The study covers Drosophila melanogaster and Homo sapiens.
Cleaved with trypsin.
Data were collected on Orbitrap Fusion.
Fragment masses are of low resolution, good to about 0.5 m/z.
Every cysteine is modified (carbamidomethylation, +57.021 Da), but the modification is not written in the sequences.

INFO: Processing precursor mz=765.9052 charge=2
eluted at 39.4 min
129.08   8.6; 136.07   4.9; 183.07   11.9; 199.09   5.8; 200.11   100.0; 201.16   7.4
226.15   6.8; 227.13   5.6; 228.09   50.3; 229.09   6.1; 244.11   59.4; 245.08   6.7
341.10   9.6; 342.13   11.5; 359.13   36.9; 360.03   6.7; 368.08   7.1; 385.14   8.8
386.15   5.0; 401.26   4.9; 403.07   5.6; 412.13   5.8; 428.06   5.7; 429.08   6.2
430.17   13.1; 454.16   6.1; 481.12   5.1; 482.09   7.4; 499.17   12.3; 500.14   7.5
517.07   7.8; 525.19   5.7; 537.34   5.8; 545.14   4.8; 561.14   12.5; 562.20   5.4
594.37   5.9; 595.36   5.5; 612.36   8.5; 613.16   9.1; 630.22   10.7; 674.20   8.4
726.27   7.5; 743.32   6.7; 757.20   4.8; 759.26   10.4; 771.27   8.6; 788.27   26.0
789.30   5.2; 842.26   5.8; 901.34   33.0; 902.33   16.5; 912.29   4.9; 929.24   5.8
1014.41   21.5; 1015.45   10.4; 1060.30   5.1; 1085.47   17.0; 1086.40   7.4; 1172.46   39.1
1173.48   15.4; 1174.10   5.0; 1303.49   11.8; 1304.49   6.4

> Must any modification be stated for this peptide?
No, none to report.

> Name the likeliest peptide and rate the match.
1. NLMSALLNLMADPK 0.99

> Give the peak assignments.
129.08: y1-H2O, 200.11: a2, 228.09: b2, 244.11: y2, 341.10: y3-H2O or b3-H2O, 342.13: y3-NH3 or b3-NH3, 359.13: y3 or b3, 412.13: y4-H2O, 428.06: b4-H2O, 429.08: b4-NH3, 430.17: y4, 499.17: b5-H2O, 517.07: b5, 561.14: y5, 562.20: y5 M+1, 613.16: b6-NH3, 630.22: b6, 674.20: y6, 726.27: b7-NH3, 743.32: b7, 771.27: y7-NH3, 788.27: y7, 789.30: y7 M+1, 901.34: y8, 902.33: y8 M+1, 1014.41: y9, 1015.45: y9 M+1, 1085.47: y10, 1086.40: y10 M+1, 1172.46: y11 or b11, 1303.49: y12, 1304.49: y12 M+1

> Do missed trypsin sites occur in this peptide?
The peptide contains none.

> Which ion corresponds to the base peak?
At m/z 200.11: a2, corresponding to the first 2 residues (NL), charge 1+, minus CO.

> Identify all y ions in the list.
y2, y4, y5, y6, y7, y8, y9, y10 and y12.